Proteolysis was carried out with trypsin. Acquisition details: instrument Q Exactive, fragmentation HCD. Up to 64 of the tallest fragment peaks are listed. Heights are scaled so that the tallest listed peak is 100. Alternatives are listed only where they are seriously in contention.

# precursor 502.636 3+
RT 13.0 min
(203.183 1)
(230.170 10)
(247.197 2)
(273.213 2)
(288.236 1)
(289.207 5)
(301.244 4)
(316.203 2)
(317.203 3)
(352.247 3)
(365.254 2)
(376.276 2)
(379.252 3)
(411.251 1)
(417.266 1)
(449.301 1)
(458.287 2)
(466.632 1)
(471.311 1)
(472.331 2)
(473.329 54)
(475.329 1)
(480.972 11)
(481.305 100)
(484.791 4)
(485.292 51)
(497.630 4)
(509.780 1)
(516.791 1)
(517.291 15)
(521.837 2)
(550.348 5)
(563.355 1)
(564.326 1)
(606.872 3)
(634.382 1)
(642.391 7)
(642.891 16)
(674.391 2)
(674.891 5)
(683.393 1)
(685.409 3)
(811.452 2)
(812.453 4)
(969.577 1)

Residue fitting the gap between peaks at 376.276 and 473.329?
The gap amounts to 97.053; the matching residue is proline (P) at residue mass 97.053.

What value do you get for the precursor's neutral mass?
1504.886 Da. Working: subtract the proton mass 1.00728 from the m/z, then multiply by 3.

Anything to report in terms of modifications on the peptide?
Yes. Present: a TMT 6/10/11-plex tag on the N-terminus, oxidation on M2, a TMT 6/10/11-plex tag on K3 and a TMT 6/10/11-plex tag on K7.

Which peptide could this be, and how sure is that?
  (tmt)-SM(ox)K(tmt)PDPK(tmt), probability 98%

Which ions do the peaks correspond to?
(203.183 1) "unknown"
(230.170 10) "tag ion"
(247.197 2) "unknown"
(273.213 2) "unknown"
(288.236 1) "unknown"
(289.207 5) "a1"
(301.244 4) "unknown"
(316.203 2) "unknown"
(317.203 3) "b1"
(352.247 3) "unknown"
(365.254 2) "unknown"
(376.276 2) "y1"
(379.252 3) "unknown"
(411.251 1) "b3^2"
(417.266 1) "unknown"
(449.301 1) "unknown"
(458.287 2) "unknown"
(466.632 1) "unknown"
(471.311 1) "unknown"
(472.331 2) "unknown"
(473.329 54) "y2"
(475.329 1) "unknown"
(480.972 11) "unknown"
(481.305 100) "precursor-CH4SO^3"
(484.791 4) "unknown"
(485.292 51) "unknown"
(497.630 4) "unknown"
(509.780 1) "unknown"
(516.791 1) "unknown"
(517.291 15) "b5^2"
(521.837 2) "y5^2"
(550.348 5) "unknown"
(563.355 1) "unknown"
(564.326 1) "unknown"
(606.872 3) "unknown"
(634.382 1) "unknown"
(642.391 7) "unknown"
(642.891 16) "unknown"
(674.391 2) "unknown"
(674.891 5) "unknown"
(683.393 1) "unknown"
(685.409 3) "y4"
(811.452 2) "unknown"
(812.453 4) "unknown"
(969.577 1) "b5-CH4SO"

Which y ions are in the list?
y1, y2, y4 and y5.

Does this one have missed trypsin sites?
Zero missed sites.

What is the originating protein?
2-Cys peroxiredoxin BAS1, chloroplastic (BAS1, Q96291), residues 251 to 257 (shared; other genes: 4).

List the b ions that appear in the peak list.
b1, b3 and b5.